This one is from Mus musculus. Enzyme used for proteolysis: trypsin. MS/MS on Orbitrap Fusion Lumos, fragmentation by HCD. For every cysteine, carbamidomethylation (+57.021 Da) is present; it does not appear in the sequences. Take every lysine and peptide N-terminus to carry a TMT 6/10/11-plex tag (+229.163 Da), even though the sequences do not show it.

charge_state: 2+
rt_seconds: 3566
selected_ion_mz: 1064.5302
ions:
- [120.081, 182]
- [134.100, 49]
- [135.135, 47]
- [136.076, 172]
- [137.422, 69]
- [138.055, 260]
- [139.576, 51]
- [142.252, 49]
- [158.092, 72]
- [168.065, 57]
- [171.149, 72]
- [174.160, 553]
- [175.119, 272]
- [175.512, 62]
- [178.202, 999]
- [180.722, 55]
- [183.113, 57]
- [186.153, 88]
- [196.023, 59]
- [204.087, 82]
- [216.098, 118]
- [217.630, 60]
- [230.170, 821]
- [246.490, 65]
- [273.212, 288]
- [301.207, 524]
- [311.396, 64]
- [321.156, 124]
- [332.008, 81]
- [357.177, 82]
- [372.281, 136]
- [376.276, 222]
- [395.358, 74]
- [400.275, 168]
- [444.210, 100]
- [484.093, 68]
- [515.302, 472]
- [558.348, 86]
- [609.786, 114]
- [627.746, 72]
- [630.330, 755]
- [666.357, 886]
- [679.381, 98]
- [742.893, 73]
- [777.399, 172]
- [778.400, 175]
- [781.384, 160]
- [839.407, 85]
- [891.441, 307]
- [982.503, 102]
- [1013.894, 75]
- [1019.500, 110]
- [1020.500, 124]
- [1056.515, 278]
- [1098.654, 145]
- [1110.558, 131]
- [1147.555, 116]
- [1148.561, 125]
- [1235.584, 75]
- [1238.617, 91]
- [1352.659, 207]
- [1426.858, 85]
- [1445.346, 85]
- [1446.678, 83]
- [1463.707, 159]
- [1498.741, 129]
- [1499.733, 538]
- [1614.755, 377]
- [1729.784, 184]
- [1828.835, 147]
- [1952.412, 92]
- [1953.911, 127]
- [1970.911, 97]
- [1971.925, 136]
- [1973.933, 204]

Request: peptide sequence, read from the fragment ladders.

The 2+ precursor ion, m/z 1064.5302, has neutral mass 2127.046 Da.

For the y series, read from the C-terminus and start from water plus a proton (19.018):
y1 175.119: +156.101 = R
y? 666.357: +491.238 = an unread stretch
y? 781.384: +115.027 = D
y? 1498.741: +717.357 = an unread stretch
From the last y ion up to MH+: 629.31 = an unread stretch

b ions read from the N-terminal end; the starting point is a proton (1.007):
b1 301.207: +300.200 = A with the terminal +229.16
b2 400.275: +99.068 = V
b3 515.302: +115.027 = D
b4 630.330: +115.028 = D
b5 777.399: +147.069 = F
b6 891.441: +114.042 = N
b7 1019.500: +128.059 = Q
b8 1147.555: +128.055 = Q

The complement of y 781.384 lies 200.12 from b 1147.555: perhaps L/I + S, or T + V (order unknown)

The steps fix AVDDFNQQ<200.12>D<491.238>R, where a mass stands for residues that they leave open.

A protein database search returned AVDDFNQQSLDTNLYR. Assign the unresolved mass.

200.12: SL, 200.116 by calculation
491.238: TNLY, 491.238 by calculation
Calculated mass 2127.044 Da; observed 2127.046 Da.

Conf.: confident, 99%
Assignments: 120.081 -> Imm-F | 136.076 -> Imm-Y | 158.092 -> y1-NH3 | 175.119 -> y1 | 230.170 -> cleaved tag | 273.212 -> a1 | 301.207 -> b1 | 321.156 -> y2-NH3 | 372.281 -> a2 | 400.275 -> b2 | 444.210 -> internal-QSLD | 515.302 -> b3 | 630.330 -> b4 | 666.357 -> y5 | 777.399 -> b5 | 778.400 -> b5 13C | 781.384 -> y6 | 891.441 -> b6 | 1019.500 -> b7 | 1020.500 -> b7 13C | 1147.555 -> b8 | 1148.561 -> b8 13C | 1498.741 -> y12